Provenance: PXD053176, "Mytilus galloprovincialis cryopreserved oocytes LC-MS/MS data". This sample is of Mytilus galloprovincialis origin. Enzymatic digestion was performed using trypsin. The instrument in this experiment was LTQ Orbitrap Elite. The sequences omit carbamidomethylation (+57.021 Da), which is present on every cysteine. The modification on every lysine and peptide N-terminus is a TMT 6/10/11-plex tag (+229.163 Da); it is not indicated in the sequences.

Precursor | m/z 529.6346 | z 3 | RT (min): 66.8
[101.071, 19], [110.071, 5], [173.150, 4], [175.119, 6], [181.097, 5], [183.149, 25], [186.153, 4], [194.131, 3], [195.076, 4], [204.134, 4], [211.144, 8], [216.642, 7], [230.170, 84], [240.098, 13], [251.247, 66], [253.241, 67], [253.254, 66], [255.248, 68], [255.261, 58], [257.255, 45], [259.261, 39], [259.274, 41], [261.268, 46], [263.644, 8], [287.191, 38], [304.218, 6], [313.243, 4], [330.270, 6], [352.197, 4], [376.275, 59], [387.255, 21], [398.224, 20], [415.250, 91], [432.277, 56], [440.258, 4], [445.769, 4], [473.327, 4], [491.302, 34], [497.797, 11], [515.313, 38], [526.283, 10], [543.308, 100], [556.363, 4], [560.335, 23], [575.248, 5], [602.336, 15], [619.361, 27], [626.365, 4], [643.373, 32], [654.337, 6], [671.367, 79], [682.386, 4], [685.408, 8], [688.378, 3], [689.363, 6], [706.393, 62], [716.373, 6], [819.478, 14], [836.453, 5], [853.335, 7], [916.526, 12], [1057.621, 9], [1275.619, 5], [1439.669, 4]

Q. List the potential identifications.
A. GQQQPLSQDK, 99%

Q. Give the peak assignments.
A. {"543.308": "b3", "415.250": "b2", "230.170": "cleaved tag", "671.367": "b4", "706.393": "y4", "376.275": "y1", "515.313": "a3", "287.191": "b1", "491.302": "y2", "643.373": "a4", "619.361": "y3", "183.149": "int PL-CO", "387.255": "a2", "398.224": "b2-NH3", "101.071": "imm Q", "602.336": "y3-NH3", "819.478": "y5", "916.526": "y6", "526.283": "b3-NH3", "211.144": "int PL", "654.337": "b4-NH3", "689.363": "y4-NH3", "688.378": "y4-H2O"}

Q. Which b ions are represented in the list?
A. b1, b2, b3 and b4.

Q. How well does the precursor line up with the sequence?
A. Error in ppm: -0.6 (calculated m/z 529.6349).

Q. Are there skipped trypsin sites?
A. No missed cleavages.